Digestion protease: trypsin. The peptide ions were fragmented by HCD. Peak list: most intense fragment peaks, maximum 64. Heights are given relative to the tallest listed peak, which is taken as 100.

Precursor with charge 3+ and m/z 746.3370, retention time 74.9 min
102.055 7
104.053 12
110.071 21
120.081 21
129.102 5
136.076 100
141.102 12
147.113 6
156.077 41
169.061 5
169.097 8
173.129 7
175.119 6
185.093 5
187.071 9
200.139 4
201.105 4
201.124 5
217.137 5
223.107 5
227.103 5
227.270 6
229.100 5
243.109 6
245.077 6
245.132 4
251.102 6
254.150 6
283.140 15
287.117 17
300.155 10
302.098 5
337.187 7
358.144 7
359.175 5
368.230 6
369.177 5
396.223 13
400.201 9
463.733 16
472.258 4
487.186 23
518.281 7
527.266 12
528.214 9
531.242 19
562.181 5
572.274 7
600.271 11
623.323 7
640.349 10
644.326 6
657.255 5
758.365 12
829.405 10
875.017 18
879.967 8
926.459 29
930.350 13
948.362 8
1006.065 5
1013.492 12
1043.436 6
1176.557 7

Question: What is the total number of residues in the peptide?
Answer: It contains 20 residues.

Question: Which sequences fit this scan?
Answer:
1. EGIMDEGESLYSPANIMLMH (high)

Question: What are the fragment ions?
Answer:
a1	102.055
Imm-M	104.053
Imm-H	110.071
Imm-Y	136.076
int(PA-CO)	141.102
y1	156.077
b2-H2O	169.061
int(PA)	169.097
int(SL-CO)	173.129
int(SP)	185.093
b2	187.071
int(SL)	201.124
int(IM-CO)	217.137
int(YS-CO)	223.107
int(DE)	245.077
int(IM)	245.132
int(YS)	251.102
int(PAN)	283.140
y2	287.117
b3	300.155
int(DEG)	302.098
int(NIM)	359.175
int(PANI)	396.223
y3	400.201
y8^2+	463.733
int(NIML)	472.258
int(PANIM)	527.266
b5-H2O	528.214
y4	531.242
int(PANIML)	640.349
y5	644.326
b6-H2O	657.255
y6	758.365
y7	829.405
y8	926.459
b9-H2O	930.350
b9	948.362
y9	1013.492
b10-H2O	1043.436
y10	1176.557

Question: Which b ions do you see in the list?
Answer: b2, b3 and b9.

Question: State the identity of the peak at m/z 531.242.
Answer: The m/z 531.242 peak is y4, meaning the last 4 residues (MLMH), charge 1+.

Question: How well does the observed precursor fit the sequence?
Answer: The computed m/z is 746.3356; the error is therefore +1.9 ppm.

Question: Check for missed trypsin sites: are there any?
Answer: No, none.